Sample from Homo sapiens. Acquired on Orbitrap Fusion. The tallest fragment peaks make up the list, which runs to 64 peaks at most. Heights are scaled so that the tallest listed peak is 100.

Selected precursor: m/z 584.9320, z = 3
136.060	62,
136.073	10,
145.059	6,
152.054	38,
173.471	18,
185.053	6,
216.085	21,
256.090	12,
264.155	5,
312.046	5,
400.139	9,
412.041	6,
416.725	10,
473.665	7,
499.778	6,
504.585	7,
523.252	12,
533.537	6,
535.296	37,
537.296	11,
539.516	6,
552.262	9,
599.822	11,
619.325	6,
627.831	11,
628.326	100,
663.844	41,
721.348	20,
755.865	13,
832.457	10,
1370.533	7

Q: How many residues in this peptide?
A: A total of 17 residues.

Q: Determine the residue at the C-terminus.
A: Arginine, R.

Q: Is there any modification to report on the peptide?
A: Yes, report phosphorylation on S3, a heavy SILAC label on R9 and a heavy SILAC label on R17.

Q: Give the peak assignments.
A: y5 = 537.296, y8 2+ +PPT = 416.725, y9 2+ +R(+10) = 499.778, y10 2+ +A = 535.296, y11 2+ +E = 599.822, y12 2+ +G = 628.326, y13 2+ +A = 663.844, y14 2+ +D = 721.348, b2 +SG = 145.059, y12-H2O 2+ = 619.325, y15-H3PO4 2+ = 755.865, b5-H3PO4 = 400.139, precursor-H3PO4 3+ = 552.262

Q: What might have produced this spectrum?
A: SGS(ph)DAGEAR(+10)PPTPASPR(+10)
How sure: 95%

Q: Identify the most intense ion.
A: That peak, m/z 628.326, is y12 2+: the last 12 residues (GEARPPTPASPR), charge 2+.

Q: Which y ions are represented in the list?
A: y5, y8, y9, y10, y11, y12, y13 and y14.